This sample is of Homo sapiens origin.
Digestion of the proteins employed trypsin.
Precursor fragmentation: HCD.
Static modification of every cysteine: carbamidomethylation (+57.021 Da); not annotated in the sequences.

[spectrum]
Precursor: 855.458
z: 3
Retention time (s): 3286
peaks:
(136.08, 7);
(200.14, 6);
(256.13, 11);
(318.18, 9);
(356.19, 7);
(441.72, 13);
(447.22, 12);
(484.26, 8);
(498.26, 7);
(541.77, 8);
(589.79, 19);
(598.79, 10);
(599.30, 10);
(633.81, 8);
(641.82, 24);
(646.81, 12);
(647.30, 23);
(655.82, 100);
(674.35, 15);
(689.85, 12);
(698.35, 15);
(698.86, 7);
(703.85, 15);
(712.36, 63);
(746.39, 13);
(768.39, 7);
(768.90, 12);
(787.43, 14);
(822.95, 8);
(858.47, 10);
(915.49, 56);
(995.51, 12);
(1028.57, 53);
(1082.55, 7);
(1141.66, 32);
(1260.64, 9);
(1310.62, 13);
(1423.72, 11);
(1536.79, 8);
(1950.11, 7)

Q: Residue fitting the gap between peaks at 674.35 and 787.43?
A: The gap equals 113.08 and corresponds to leucine or isoleucine (L/I), which has a residue mass of 113.08.

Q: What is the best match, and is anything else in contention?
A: (ac)-FRGHLDNISNNLLIGAINIENGK
Match confidence: 99%

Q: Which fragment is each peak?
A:
  318.18 y3 +NGK
  447.22 y4 +E
  674.35 y6 +NI
  787.43 y7 +I
  858.47 y8 +A
  915.49 y9 +G
  1028.57 y10 +I
  1141.66 y11 +L
  768.39 b6
  441.72 b7²⁺ +N
  995.51 b8 +I
  498.26 b8²⁺
  1082.55 b9 +S
  541.77 b9²⁺
  598.79 b10²⁺ +N
  1310.62 b11 +N
  655.82 b11²⁺
  1423.72 b12 +L
  712.36 b12²⁺
  1536.79 b13 +L
  768.90 b13²⁺
  589.79 b10-H2O²⁺
  646.81 b11-H2O²⁺
  647.30 b11-NH3²⁺
  703.85 b12-NH3²⁺
  356.19 GAIN internal
  599.30 b10²⁺ iso1

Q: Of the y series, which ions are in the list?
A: y3, y4, y6, y7, y8, y9, y10 and y11.

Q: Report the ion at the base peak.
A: m/z: 655.82 | Ion: b11²⁺ | Description: the first 11 residues (FRGHLDNISNN), charge 2+

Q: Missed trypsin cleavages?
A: Yes, 1: after R2.